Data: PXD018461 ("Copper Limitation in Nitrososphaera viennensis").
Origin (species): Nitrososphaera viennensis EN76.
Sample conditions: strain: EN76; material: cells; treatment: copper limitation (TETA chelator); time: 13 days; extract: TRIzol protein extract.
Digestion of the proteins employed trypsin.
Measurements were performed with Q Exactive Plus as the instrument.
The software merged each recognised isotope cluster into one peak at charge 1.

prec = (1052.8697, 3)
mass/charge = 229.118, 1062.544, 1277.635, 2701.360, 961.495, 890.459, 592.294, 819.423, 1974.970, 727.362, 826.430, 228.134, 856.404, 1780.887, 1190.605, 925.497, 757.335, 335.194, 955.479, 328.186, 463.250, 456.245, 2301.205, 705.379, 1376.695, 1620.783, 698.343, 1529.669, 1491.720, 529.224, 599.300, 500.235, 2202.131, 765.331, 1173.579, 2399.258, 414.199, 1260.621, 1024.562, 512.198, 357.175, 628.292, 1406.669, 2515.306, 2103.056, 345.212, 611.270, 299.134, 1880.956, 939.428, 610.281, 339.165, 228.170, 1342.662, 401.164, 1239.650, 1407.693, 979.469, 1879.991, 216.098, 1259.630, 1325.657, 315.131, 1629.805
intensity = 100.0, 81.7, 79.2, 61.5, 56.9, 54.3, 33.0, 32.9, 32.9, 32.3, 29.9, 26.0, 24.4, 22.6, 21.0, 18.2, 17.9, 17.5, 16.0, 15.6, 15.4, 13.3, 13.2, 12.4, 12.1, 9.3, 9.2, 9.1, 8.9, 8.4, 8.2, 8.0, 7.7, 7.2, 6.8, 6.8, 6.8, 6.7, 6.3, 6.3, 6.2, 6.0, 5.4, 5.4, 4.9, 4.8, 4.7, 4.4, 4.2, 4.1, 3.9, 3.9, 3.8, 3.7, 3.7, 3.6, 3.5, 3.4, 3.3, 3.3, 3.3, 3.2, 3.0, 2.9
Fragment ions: 335.194 -> y3 +STK; 463.250 -> y4 +Q; 592.294 -> y5 +E; 705.379 -> y6 +I; 819.423 -> y7 +N; 890.459 -> y8 +A; 961.495 -> y9 +A; 1062.544 -> y10 +T; 1190.605 -> y11 +Q; 1277.635 -> y12 +S; 1376.695 -> y13 +V; 1491.720 -> y14 +D; 1620.783 -> y15 +E; 1974.970 -> y19; 2103.056 -> y20 +K; 2202.131 -> y21 +V; 2301.205 -> y22 +V; 2515.306 -> y24 +DV; 2701.360 -> y26 +GE; 229.118 -> b2 +VE; 328.186 -> b3 +V; 456.245 -> b4 +Q; 757.335 -> b7 +GED; 856.404 -> b8 +V; 955.479 -> b9 +V; 1239.650 -> b12 +VKG; 1780.887 -> b17; 1879.991 -> b18 +V; 1173.579 -> y11-NH3; 1259.630 -> y12-H2O; 1260.621 -> y12-NH3; 979.469 -> y19-NH3 2+; 1342.662 -> y26-NH3 2+; 216.098 -> int. SQ; 228.134 -> int. VQ; 228.170 -> int. VK; 315.131 -> int. QGE; 339.165 -> int. EVQ-H2O; 357.175 -> int. EVQ; 401.164 -> int. GEDV; 414.199 -> int. EVQG
Putative peptide: VEVQGEDVVVKGPSLEDVSQTAANIEQSTK
ID confidence: 0.99
Could also be: none
Elemental formula: C133H222N36O52
Mass error: +1.2 ppm
Intensity explained: 81%
Bonds covered: 23 of 29
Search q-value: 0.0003
Residues whose order the peaks leave open: V1-E2, G5-E6, P13-L15, S28-K30